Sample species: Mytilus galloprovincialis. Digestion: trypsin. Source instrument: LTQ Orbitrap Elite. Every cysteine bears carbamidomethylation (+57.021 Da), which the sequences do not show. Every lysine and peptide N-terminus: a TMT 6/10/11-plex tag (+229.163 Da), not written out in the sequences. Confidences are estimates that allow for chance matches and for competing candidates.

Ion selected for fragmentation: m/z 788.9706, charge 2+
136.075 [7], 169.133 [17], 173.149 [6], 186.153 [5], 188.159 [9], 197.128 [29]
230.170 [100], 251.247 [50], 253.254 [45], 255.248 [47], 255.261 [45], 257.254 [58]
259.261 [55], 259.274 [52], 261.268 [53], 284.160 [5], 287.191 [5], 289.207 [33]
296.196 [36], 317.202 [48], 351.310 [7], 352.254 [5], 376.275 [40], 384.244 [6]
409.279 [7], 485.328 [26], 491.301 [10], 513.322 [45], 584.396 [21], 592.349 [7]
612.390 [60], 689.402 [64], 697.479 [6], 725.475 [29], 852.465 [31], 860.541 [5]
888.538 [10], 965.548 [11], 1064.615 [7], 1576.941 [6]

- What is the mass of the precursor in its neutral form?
  1575.927 Da, which is the difference m/z − 1.00728 multiplied by 2.

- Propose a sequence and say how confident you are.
  SPVVIYPTDK (secure)

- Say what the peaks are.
  immonium Y (136.075) | intact tag (230.170) | a1 (289.207) | internal-PVV (296.196) | b1 (317.202) | y1 (376.275) | internal-PVVI (409.279) | a3 (485.328) | y2 (491.301) | b3 (513.322) | a4 (584.396) | y3 (592.349) | b4 (612.390) | y4 (689.402) | a5 (697.479) | b5 (725.475) | y5 (852.465) | a6 (860.541) | b6 (888.538) | y6 (965.548) | y7 (1064.615) | precursor (1576.941)

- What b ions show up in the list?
  b1, b3, b4, b5 and b6.

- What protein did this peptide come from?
  acid phosphatase (MGAL_10B093850, A0A8B6HBX2), residues 230 to 239.